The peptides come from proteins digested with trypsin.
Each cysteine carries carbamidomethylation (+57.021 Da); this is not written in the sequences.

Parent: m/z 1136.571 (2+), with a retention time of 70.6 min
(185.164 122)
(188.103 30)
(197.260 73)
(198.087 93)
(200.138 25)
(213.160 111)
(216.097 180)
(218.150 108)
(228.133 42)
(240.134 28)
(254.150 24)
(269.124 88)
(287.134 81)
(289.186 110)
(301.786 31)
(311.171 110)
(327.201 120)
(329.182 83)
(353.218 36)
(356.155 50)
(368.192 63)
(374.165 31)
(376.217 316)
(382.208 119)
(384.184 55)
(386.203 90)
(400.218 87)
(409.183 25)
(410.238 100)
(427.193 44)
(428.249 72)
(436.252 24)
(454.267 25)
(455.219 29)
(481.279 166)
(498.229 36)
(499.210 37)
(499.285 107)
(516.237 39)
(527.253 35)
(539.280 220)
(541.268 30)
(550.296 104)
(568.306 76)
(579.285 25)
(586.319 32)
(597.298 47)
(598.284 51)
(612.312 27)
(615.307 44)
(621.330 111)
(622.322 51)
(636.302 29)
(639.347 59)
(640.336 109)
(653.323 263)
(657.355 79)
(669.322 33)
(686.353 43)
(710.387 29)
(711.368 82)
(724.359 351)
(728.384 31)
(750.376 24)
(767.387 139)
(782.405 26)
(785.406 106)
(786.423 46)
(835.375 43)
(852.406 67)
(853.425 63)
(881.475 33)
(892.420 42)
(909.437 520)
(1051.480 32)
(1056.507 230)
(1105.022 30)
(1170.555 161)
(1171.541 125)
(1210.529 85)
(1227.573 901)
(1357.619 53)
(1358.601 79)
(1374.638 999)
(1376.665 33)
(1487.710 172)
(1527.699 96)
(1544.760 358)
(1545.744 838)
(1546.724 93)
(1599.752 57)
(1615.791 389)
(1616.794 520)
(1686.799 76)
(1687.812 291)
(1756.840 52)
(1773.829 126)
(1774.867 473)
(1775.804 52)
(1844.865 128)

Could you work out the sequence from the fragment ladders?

With m/z 1136.571 and charge 2+, the precursor has a neutral mass of 2271.127 Da.

y ladder as read from the C-terminus, with water plus a proton (19.018) as the base:
y2 218.150: +199.132 = possibly A + K (order not shown)
y3 289.186: +71.036 = A
y4 376.217: +87.031 = S
y5 539.280: +163.063 = Y
y6 653.323: +114.043 = N
y7 724.359: +71.036 = A
y8 852.406: +128.047 = Q
y9 909.437: +57.031 = G
y10 1056.507: +147.070 = F
y11 1170.555: +114.048 = N
y12 1227.573: +57.018 = G
y13 1374.638: +147.065 = F
y14 1487.710: +113.072 = L/I
y(n) 1686.799: +199.089 = possibly A + Q (order not shown)
y(n) 1773.829: +87.030 = S
y(n) 1844.865: +71.036 = A
Gap between the last y ion and the whole peptide (MH+): 427.27 = an unresolved gap

With a proton (1.007) as the starting point, the b ladder from the N-terminus reads:
b2 213.160: +212.153 = possibly L/I + V (order not shown)
b3 327.201: +114.041 = N
b4 428.249: +101.048 = T
b5 499.285: +71.036 = A
b6 586.319: +87.034 = S
b7 657.355: +71.036 = A
b8 728.384: +71.029 = A
b9 785.406: +57.022 = G

Sequence with mass gaps: [gap 212.153]NTASAAGLFGNFGQANYSA[gap 199.132]. I and L are not distinguished.

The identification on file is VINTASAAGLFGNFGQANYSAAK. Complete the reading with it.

- VI: calculated 212.152, observed 212.153
- AK: calculated 199.132, observed 199.132
Total: 2271.128 Da calculated, 2271.127 Da from the precursor.

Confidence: confident
Fragment annotation: [(185.164, "a2"), (188.103, "internal-NT-CO"), (198.087, "internal-NT-H2O"), (200.138, "y2-H2O"), (213.160, "b2"), (216.097, "internal-NT"), (218.150, "y2"), (228.133, "internal-IN"), (269.124, "internal-NTA-H2O"), (287.134, "internal-NTA"), (289.186, "y3"), (311.171, "internal-INT-H2O"), (327.201, "b3"), (329.182, "internal-INT"), (374.165, "internal-NTAS"), (376.217, "y4"), (400.218, "internal-INTA"), (410.238, "b4-H2O"), (428.249, "b4"), (481.279, "b5-H2O"), (499.285, "b5"), (539.280, "y5"), (568.306, "b6-H2O"), (586.319, "b6"), (636.302, "y6-NH3"), (639.347, "b7-H2O"), (640.336, "b7-NH3"), (653.323, "y6"), (657.355, "b7"), (710.387, "b8-H2O"), (711.368, "b8-NH3"), (724.359, "y7"), (728.384, "b8"), (785.406, "b9"), (852.406, "y8"), (881.475, "b10-NH3"), (892.420, "y9-NH3"), (909.437, "y9"), (1056.507, "y10"), (1170.555, "y11"), (1210.529, "y12-NH3"), (1227.573, "y12"), (1357.619, "y13-NH3"), (1374.638, "y13"), (1487.710, "y14"), (1527.699, "y15-NH3"), (1544.760, "y15"), (1615.791, "y16"), (1616.794, "y16 M+1"), (1686.799, "y17"), (1756.840, "y18-NH3"), (1773.829, "y18"), (1844.865, "y19")]